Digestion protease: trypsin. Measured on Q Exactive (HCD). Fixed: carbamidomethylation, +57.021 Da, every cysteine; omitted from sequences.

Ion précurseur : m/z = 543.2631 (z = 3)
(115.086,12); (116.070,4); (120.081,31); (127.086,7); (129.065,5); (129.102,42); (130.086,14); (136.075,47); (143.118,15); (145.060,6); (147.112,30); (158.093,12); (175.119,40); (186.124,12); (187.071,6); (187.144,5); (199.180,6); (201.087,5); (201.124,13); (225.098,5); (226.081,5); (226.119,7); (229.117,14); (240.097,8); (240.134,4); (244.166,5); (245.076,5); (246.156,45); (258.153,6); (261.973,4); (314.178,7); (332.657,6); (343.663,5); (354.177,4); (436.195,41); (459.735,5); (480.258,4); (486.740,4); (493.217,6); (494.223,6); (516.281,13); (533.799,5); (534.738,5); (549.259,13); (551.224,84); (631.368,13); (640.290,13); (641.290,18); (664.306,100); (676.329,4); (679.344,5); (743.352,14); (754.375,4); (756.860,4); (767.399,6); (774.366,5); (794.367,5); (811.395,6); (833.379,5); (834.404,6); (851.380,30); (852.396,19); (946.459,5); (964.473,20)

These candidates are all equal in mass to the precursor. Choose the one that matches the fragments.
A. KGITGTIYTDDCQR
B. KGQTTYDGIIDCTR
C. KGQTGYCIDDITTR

B, that is, KGQTTYDGIIDCTR. Matches (b and y ions) = 2 for A, 13 for B and 3 for C.

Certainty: confident
Peak labels:
175.119,y1
436.195,y3
551.224,y4
664.306,y5
332.657,y5(2+)
834.404,y7
186.124,b2
314.178,b3
516.281,b5
679.344,b6
794.367,b7
851.380,b8
964.473,b9
158.093,y1-NH3
258.153,y2-H2O
833.379,b8-H2O
946.459,b9-H2O
201.124,internal-ID-CO
229.117,internal-ID
494.223,internal-QTTY
136.075,immonium Y